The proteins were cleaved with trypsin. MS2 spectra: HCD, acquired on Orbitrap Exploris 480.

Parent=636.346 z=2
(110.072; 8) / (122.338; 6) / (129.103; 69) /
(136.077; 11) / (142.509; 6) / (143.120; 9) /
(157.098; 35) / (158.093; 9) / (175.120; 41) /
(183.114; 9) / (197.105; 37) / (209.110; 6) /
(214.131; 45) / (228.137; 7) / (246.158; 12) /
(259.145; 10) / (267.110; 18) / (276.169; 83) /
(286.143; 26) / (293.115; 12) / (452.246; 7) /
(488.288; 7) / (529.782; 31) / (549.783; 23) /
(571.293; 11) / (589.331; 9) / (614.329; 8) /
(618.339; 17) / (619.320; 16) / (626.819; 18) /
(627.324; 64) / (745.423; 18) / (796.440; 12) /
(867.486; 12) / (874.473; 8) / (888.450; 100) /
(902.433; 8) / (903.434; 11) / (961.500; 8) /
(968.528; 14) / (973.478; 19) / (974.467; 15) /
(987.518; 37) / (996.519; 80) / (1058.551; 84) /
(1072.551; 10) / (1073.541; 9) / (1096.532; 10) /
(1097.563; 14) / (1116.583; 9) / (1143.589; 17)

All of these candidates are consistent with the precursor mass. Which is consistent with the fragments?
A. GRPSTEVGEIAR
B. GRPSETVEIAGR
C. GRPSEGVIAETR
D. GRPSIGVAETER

GRPSEGVIAETR, choice C. Per candidate, the matched b and y ions number 9 for A, 8 for B, 12 for C and 8 for D.

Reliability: 0.99
Ions assigned:
175.12	y1
276.17	y2
589.33	y5
745.42	y7
874.47	y8
961.50	y9
1058.55	y10
529.78	y10^2
214.13	b2
796.44	b8
867.49	b9
996.52	b10
1097.56	b11
158.09	y1-NH3
259.15	y2-NH3
197.11	b2-NH3
968.53	a10
129.10	int(GV-CO)
157.10	int(GV)
286.14	int(EGV)
Probably mixed in: KAVANGQDIEAR/2 at m/z 636.34, with y2 246.16, y4 488.29, y8 902.43, y9 973.48, y10 1072.55, y11 1143.59